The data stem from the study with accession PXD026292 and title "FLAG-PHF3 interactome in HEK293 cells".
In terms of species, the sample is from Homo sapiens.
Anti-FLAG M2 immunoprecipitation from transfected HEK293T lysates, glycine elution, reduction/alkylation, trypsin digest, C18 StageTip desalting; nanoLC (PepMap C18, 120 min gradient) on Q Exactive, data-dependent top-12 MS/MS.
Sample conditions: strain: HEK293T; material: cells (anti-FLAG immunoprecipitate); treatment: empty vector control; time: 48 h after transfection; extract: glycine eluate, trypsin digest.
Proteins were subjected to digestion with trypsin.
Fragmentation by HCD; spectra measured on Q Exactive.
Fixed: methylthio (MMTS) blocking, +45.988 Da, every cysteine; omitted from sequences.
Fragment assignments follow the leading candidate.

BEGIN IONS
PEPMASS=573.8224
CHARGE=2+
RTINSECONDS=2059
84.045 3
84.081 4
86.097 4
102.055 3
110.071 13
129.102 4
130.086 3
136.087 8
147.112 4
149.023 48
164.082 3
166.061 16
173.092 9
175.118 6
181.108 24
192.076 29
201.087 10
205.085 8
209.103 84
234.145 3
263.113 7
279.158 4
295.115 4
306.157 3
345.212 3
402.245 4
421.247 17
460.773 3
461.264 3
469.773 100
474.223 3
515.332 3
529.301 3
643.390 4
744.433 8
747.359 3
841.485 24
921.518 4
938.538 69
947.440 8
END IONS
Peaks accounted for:
175.118,y1
402.245,y3
515.332,y4
643.390,y5
744.433,y6
841.485,y7
421.247,y7++
938.538,y8
469.773,y8++
209.103,b2
306.157,b3
921.518,y8-NH3
460.773,y8-H2O++
461.264,y8-NH3++
529.301,y9-H2O++
181.108,a2
84.045,immonium Q-NH3
86.097,immonium L/I
110.071,immonium H
Top hit: AHPPTQILNR
Probability correct: 99%
Theoretical neutral mass: 1145.6305 Da
Explained intensity: 67%
Bond coverage: 7 of 9
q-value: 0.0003
Source protein: OTU domain-containing protein 4 (OTUD4, Q01804)
Position in protein: 961-970
Taxon: Homo sapiens
Order not fixed by the main ion series: A1-H2, L8-N9